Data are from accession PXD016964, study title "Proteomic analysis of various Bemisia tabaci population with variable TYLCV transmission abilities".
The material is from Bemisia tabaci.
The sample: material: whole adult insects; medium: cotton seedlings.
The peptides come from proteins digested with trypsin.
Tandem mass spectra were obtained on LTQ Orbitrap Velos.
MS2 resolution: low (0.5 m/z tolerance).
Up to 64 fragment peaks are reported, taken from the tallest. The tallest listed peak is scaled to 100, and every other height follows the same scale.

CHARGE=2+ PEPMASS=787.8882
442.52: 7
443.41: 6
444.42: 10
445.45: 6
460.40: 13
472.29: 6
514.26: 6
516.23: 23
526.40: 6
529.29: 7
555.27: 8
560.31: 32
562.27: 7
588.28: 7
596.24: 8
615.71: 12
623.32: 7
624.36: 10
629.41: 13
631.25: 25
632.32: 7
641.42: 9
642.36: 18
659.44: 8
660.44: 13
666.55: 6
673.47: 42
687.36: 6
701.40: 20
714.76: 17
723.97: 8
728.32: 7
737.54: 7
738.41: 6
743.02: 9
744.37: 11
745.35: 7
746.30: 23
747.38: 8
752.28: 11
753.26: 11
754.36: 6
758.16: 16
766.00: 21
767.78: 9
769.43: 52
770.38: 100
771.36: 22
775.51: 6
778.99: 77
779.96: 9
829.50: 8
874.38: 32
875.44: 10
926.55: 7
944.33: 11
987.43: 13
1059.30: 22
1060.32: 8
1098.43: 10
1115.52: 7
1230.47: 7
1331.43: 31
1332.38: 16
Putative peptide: TKDDQIKDDSNAPK
Match confidence: 0.99
Formula: C64H107N19O27 | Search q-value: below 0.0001 | From protein: Calponin-homology (CH) domain-containing protein (BEMITA_LOCUS11380, A0A9P0CGX5) | Residues: 10702-10715 | Measured neutral mass: 1573.762 Da | Residues whose order the peaks leave open: S10-A12
What each peak is: 460.40 b(4); 516.23 y(5); 560.31 a(5); 588.28 b(5); 615.71 y(11)(2+); 631.25 y(6); 632.32 y(6)+i; 673.47 y(12)(2+); 701.40 b(6); 714.76 b(13)(2+); 737.54 y(13)(2+); 746.30 y(7); 747.38 y(7)+i; 778.99 p-H2O(2+); 829.50 b(7); 874.38 y(8); 875.44 y(8)+i; 926.55 b(8)-H2O; 944.33 b(8); 987.43 y(9); 1059.30 b(9); 1060.32 b(9)+i; 1098.43 y(10)-NH3; 1115.52 y(10); 1230.47 y(11); 1331.43 b(12); 1332.38 b(12)+i